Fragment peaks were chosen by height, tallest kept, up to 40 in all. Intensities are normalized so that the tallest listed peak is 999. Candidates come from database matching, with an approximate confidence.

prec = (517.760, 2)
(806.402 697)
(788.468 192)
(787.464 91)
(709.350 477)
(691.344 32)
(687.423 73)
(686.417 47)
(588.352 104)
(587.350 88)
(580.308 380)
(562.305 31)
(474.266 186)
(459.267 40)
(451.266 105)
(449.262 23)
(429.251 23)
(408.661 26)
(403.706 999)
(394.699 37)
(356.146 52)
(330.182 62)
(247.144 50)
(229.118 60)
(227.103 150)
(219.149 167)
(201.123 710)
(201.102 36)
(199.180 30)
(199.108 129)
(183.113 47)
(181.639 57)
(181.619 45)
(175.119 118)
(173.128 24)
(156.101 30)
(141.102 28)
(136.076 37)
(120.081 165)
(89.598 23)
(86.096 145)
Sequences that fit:
1) DLPEEYLR [99%]
Modifications: none
Matched intensity: 71%
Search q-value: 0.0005
Neutral mass: 1033.505 Da
Stretches of unproven order: D1-L2, Y6-L7
Peak annotations: y6++ at 403.706 | a2 at 201.123 | y6 at 806.402 | y5 at 709.350 | y4 at 580.308 | PE internal at 227.103 | imm(L/I) at 86.096 | PE-CO internal at 199.108 | y1 at 175.119 | y3 at 451.266 | b2 at 229.118 | PEE internal at 356.146 | y6-H2O++ at 394.699 | imm(Y) at 136.076 | y5-H2O at 691.344
Likely interfering peptide: VFTVIPTTR (2+), giving b2 at 247.144 | y4 at 474.266 | y5 at 587.350 | y6 at 686.417 | y7 at 787.464

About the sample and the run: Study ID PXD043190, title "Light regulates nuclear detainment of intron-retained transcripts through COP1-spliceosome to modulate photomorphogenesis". This one is from Arabidopsis thaliana. Conditions of this sample: genotype: DCS3 overexpression (HA tag); treatment: immunoprecipitation bait DCS3 (HA tag). The digestion used trypsin. Fragment spectra were generated by HCD and measured on Orbitrap Fusion.